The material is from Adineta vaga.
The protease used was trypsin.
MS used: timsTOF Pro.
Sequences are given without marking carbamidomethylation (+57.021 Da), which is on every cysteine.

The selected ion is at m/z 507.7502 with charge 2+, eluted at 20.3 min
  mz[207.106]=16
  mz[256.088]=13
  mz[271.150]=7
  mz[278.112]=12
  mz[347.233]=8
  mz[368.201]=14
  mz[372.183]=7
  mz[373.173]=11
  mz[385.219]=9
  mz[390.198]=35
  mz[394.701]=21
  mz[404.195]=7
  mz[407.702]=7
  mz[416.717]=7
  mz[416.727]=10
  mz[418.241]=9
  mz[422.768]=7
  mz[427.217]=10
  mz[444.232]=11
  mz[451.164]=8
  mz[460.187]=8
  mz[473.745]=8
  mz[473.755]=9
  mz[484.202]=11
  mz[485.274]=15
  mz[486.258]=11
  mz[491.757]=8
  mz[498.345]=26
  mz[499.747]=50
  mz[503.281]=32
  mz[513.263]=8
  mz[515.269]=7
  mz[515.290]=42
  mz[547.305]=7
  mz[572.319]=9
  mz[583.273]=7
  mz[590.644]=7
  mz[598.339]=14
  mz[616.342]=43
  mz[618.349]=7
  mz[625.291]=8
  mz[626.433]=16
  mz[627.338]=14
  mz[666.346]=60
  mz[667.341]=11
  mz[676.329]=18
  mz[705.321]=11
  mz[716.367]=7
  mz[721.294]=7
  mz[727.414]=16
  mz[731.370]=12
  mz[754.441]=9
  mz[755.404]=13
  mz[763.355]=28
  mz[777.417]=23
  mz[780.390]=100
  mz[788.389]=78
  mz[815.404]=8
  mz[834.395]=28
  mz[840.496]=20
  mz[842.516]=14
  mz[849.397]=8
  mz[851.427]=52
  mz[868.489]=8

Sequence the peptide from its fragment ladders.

Taking the precursor at m/z 507.7502 with its charge of 2+, we get a neutral mass of 1013.486 Da.

y ions in order from the C-terminus, measured from water plus a proton (19.018):
y(n) 390.198: +371.180 = unidentified residues
y(n) 503.281: +113.083 = L/I
y(n) 666.346: +163.065 = Y
y(n) 780.390: +114.044 = N
y(n) 851.427: +71.037 = A
The whole peptide (MH+) lies 163.07 above the last y ion, matching Y

That gives YANYL[371.180 Da]; these steps do not settle the rest. Read L as L or I.

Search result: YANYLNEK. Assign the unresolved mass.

The gap of 371.180 is NEK, calculated 371.180.
The whole peptide comes to 1013.482 Da, against 1013.486 measured.

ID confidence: high, 99%
Peak assignments: 372.183 is y3-H2O, 373.173 is y3-NH3, 390.198 is y3, 485.274 is y4-H2O, 486.258 is y4-NH3, 503.281 is y4, 625.291 is b5, 666.346 is y5, 763.355 is y6-NH3, 780.390 is y6, 834.395 is y7-NH3, 851.427 is y7